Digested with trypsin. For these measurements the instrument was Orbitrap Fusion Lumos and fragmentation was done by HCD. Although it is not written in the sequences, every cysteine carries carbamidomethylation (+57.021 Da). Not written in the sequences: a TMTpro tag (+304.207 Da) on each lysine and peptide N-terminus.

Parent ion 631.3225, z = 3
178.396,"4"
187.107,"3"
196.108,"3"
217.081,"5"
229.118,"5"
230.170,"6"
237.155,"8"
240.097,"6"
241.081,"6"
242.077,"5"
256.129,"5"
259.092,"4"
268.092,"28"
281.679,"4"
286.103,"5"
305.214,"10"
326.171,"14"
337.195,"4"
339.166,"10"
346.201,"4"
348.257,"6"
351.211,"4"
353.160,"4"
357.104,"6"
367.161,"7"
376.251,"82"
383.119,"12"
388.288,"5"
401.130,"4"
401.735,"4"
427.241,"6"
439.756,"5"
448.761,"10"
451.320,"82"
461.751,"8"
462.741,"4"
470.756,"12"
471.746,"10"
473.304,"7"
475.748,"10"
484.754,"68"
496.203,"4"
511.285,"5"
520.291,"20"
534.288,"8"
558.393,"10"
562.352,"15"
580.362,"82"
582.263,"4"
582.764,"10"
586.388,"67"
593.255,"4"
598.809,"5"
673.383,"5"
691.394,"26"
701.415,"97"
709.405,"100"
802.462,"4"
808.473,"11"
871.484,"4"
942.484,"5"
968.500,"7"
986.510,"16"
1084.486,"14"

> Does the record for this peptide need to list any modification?
Yes (phosphorylation on S6).

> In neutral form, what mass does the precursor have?
By the relation M = (m/z − 1.00728) × 3, M is 1890.946 Da.

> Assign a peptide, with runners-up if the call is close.
APIDTS[Phospho]DVEEK
Match confidence: high
Not ruled out: none in contention

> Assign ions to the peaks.
  217.081 int(DT)
  229.118 int(ID)
  241.081 int(EE-H2O)
  259.092 int(EE)
  281.679 y2-H2O++
  305.214 cleaved tag
  326.171 int(PID)
  346.201 y3-H2O++
  348.257 a1
  376.251 b1
  451.320 y1
  473.304 b2
  558.393 a3
  562.352 y2-H2O
  580.362 y2
  586.388 b3
  691.394 y3-H2O
  701.415 b4
  709.405 y3
  802.462 b5
  808.473 y4
  871.484 b6-H3PO4
  986.510 b7-H3PO4
  1084.486 b7

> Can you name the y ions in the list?
y1, y2, y3 and y4.

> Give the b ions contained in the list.
b1, b2, b3, b4, b5 and b7.